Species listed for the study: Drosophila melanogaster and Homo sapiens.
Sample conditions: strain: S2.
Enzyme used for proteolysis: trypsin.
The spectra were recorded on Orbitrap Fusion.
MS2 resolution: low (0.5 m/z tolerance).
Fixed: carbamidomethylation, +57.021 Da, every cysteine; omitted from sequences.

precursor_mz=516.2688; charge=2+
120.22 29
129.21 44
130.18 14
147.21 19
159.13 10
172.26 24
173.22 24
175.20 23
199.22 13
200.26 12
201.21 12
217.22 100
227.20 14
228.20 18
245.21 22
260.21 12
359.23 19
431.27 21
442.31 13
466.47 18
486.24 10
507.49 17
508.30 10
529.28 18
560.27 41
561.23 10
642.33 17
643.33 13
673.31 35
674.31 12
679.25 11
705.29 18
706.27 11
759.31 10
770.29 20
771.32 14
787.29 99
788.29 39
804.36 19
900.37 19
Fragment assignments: 175.20 [y1]; 217.22 [a2]; 227.20 [b2-H2O]; 245.21 [b2]; 359.23 [b3]; 431.27 [y3]; 507.49 [precursor-H2O^2]; 560.27 [y4]; 561.23 [y4 M+1]; 673.31 [y5]; 674.31 [y5 M+1]; 787.29 [y6]; 788.29 [y6 M+1]; 900.37 [y7]
Top candidate: MLNLEQQR
Estimated probability: 0.90
Other candidates: QVMINNNAK, 0.05
Calculated mass: 1030.5230 Da
Error: +0.1 ppm
Intensity explained: 52%
Cleavages seen: 6 of 7
Precursor neutral mass: 1030.523 Da
Stretches of unproven order: none